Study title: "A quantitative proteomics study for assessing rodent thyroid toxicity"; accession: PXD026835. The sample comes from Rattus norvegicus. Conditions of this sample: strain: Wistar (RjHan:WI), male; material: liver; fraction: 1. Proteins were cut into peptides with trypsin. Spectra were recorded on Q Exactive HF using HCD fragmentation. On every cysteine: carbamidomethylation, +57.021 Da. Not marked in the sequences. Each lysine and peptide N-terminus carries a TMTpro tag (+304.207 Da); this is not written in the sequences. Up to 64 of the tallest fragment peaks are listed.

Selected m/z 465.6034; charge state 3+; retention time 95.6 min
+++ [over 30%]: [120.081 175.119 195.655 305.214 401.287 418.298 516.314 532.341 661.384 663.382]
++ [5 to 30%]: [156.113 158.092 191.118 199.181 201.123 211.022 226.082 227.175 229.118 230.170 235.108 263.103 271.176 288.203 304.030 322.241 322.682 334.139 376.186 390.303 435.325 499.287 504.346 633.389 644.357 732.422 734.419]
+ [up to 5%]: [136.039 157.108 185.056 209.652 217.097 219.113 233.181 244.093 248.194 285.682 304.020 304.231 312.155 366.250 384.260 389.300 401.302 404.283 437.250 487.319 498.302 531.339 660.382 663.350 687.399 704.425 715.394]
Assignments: y1 +R = 175.12, y2 +L = 288.20, y3 +L = 401.29, y4 +D = 516.31, y5 +F = 663.38, y6 +A = 734.42, b1 +I = 418.30, b2 +N = 532.34, b3 +E = 661.38, b4 +A = 732.42, y1-H2O = 157.11, y1-NH3 = 158.09, y2-NH3 = 271.18, y3-NH3 = 384.26, y4-H2O = 498.30, y4-NH3 = 499.29, b3-NH3 = 644.36, b4-NH3 = 715.39, a1 = 390.30, a2 = 504.35, a3 = 633.39, a4 = 704.43, internal AF-CO = 191.12, internal LL-CO = 199.18, internal DL-CO = 201.12, internal AF = 219.11, internal NE-H2O = 226.08, internal LL = 227.18, internal DL = 229.12, internal FD-CO = 235.11, internal NE = 244.09, internal FD = 263.10, internal AFD = 334.14, internal FDL = 376.19, Imm-F = 120.08, whole tag = 305.21
Proposed peptide: INEAFDLLR
Assignment confidence: 0.99
Chemical formula: C57[13C]7H104N14[15N]2O18; Theoretical neutral mass: 1393.7890 Da; Share of listed intensity explained: 83%; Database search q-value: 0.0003; Observed mass: 1393.788 Da